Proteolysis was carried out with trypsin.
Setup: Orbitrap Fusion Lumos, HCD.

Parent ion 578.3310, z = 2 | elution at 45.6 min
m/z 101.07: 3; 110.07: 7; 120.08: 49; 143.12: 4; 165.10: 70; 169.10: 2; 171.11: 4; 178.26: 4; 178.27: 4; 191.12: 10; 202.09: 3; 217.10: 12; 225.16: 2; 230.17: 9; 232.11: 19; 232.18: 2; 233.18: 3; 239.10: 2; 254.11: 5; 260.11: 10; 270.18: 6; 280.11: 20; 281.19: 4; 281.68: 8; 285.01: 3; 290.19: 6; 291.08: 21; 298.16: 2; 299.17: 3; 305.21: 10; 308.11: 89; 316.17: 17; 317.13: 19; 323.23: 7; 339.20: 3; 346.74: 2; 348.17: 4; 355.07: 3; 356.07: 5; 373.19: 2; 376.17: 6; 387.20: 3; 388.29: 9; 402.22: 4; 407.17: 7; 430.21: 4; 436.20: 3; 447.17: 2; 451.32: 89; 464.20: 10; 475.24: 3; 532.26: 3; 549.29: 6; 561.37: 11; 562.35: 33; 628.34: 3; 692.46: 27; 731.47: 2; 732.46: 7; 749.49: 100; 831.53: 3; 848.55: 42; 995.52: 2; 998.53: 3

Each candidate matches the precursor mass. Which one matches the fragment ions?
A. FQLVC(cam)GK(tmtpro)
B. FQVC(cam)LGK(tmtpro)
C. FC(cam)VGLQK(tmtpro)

C
Ion matches (b and y): 1 for A, 1 for B and 7 for C.

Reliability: 90%
Matched peaks:
101.07 → immonium Q
120.08 → immonium F
143.12 → int(GL-CO)
171.11 → int(GL)
232.11 → int(C(cam)V-CO)
260.11 → int(C(cam)V)
270.18 → int(VGL)
280.11 → a2
299.17 → int(GLQ)
305.21 → tag ion
308.11 → b2
317.13 → int(C(cam)VG)
407.17 → b3
430.21 → int(C(cam)VGL)
436.20 → a4
451.32 → y1
464.20 → b4
561.37 → y2-H2O
562.35 → y2-NH3
692.46 → y3
731.47 → y4-H2O
732.46 → y4-NH3
749.49 → y4
831.53 → y5-NH3
848.55 → y5